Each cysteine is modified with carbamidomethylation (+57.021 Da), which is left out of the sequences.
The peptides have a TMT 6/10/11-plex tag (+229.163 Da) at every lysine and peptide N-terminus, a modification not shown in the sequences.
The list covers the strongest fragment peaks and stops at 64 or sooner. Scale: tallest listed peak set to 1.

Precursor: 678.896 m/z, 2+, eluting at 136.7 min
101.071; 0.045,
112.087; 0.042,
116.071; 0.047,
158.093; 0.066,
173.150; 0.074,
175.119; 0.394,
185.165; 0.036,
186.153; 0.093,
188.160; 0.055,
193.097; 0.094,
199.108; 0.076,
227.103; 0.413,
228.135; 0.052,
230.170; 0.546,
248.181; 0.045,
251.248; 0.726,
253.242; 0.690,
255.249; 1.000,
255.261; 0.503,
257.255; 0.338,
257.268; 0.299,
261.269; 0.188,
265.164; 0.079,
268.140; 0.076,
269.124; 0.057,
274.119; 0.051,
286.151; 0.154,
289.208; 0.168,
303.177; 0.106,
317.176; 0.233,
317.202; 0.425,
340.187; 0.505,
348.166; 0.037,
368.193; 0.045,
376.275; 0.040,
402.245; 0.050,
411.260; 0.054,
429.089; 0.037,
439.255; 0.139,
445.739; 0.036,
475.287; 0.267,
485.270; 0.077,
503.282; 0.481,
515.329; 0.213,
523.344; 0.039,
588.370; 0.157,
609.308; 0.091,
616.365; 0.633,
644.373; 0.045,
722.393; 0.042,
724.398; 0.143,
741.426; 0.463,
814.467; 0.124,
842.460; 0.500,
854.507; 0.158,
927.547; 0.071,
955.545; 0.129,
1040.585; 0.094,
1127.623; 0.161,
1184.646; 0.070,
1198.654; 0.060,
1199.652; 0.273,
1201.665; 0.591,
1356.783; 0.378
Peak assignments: 175.119 = y1 +R | 303.177 = y2 +Q | 402.245 = y3 +V | 515.329 = y4 +L | 644.373 = y5 +E | 741.426 = y6 +P | 854.507 = y7 +L | 1040.585 = y8 +W | 317.202 = b1 +S | 503.282 = b2 +W | 616.365 = b3 +L | 842.460 = b5 +PE | 955.545 = b6 +L | 158.093 = y1-NH3 | 286.151 = y2-NH3 | 724.398 = y6-NH3 | 485.270 = b2-H2O | 289.208 = a1 | 475.287 = a2 | 588.370 = a3 | 814.467 = a5 | 927.547 = a6 | 1356.783 = parent | 340.187 = internal-LPE | 439.255 = internal-PELV | 101.071 = imm(Q) | 112.087 = imm(R-NH3) | 230.170 = whole tag
Candidate sequences:
#1 SWLPELVQR - secure
Formula: C60[13C]4H102N15[15N]O16
Calculated monoisotopic mass: 1355.7764 Da
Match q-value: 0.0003

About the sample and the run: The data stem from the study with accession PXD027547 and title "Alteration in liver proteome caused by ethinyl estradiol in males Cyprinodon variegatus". Organism(s): Cyprinodon variegatus. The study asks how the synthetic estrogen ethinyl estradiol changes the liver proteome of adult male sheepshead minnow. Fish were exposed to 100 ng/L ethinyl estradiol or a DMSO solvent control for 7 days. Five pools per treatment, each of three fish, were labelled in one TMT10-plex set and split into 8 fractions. Liver proteins extracted in urea/thiourea/CHAPS by sonication, acetone precipitated, trypsin digested, TMT10-plex labelled, pooled, high-pH reversed-phase fractionated into 8 fractions; nanoLC (EASY-nLC) ESI-MS/MS on LTQ Orbitrap Elite. Sample conditions: run type: fraction series; material: liver; sex: male; TMT mix: 5 ethinyl estradiol 100 ng/L pools and 5 solvent control (DMSO) pools; time: 7 days exposure. The protein sample was treated with trypsin for digestion. The measurements were made on LTQ Orbitrap Elite.